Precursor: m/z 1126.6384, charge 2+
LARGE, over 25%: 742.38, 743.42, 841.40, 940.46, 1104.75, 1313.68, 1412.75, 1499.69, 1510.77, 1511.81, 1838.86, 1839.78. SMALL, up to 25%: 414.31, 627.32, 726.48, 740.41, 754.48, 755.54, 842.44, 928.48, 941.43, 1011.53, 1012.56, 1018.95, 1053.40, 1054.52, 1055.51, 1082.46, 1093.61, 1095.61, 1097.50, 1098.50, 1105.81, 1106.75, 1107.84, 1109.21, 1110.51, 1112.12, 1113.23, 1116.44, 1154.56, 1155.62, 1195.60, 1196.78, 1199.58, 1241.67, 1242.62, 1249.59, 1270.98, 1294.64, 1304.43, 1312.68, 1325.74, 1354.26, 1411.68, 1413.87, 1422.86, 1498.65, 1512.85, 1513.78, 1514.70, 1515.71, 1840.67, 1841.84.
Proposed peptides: {"[+229.1629]-ALPGWSVASTLVVPSAAPGSR": "high"}
PTMs: a TMT 6/10/11-plex tag on the N-terminus; Precursor error: +4.2 ppm; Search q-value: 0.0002; Protein match: Putative GTP-binding protein 6 (Gtpbp6, Q3U6U5); Species: Mus musculus; Observed mass: 2251.262 Da
Fragment ions: 414.31 b(2), 627.32 y(7)-H2O, 726.48 a(5), 742.38 y(8), 743.42 y(8) 13C, 754.48 b(5), 841.40 y(9) or b(6), 940.46 y(10) or b(7), 1011.53 b(8), 1053.40 y(11), 1054.52 y(11) 13C, 1098.50 b(9), 1154.56 y(12), 1199.58 b(10), 1241.67 y(13), 1312.68 y(14) or b(11), 1411.68 y(15), 1498.65 y(16), 1510.77 b(13), 1838.86 y(19)

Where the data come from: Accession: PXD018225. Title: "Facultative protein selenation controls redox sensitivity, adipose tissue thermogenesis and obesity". Material from Mus musculus was analysed. Cleavage enzyme: trypsin. Mass spectrometer: LTQ Orbitrap Velos. Fragmentation method: CID. Fragment tolerance: 0.5 m/z.